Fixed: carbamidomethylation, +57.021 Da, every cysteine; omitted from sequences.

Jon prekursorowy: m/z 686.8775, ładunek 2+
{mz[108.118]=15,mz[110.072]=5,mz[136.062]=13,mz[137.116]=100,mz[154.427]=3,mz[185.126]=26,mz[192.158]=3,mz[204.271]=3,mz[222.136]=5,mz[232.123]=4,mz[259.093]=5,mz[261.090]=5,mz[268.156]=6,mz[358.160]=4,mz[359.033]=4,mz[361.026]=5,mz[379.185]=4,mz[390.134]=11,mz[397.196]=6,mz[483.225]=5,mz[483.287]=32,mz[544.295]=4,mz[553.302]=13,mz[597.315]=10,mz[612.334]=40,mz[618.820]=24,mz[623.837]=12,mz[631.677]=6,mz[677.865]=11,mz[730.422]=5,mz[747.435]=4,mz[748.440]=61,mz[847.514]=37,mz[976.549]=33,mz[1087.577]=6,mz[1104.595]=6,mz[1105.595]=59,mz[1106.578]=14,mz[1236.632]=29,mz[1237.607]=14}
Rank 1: K[+8.0142]MEEVK[+8.0142]EANIR[+10.0083] - 99%
Chemical formula: C38[13C]18H99N9[15N]8O19S | Precursor mass error: +1.0 ppm | Bond coverage: 8 of 10 | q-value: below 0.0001 | Protein match: Poly [ADP-ribose] polymerase 1 (PARP1, P09874) | Position in protein: 442-452 | Taxon: Homo sapiens | Stretches of unproven order: A8-I10
What each peak is:
185.126	y1
483.287	y4
612.334	y5
748.440	y6
847.514	y7
976.549	y8
1105.595	y9
553.302	y9^2
1236.632	y10
618.820	y10^2
268.156	b2
397.196	b3
730.422	y6-H2O
1087.577	y9-H2O
544.295	y9-H2O^2
379.185	b3-H2O
677.865	precursor-H2O^2
259.093	internal-EE
261.090	internal-ME
358.160	internal-EEV
390.134	internal-MEE

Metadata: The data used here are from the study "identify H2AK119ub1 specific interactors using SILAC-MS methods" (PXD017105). The sample comes from Homo sapiens. Conditions of this sample: strain: HEK293T; material: nuclear extract pull-down; extract: mononucleosome pull-down, in-gel digest; bait: H2AK119ub1 mononucleosome and unmodified H2A mononucleosome mixed. Digestion of the proteins employed trypsin. Instrument: Q Exactive, HCD.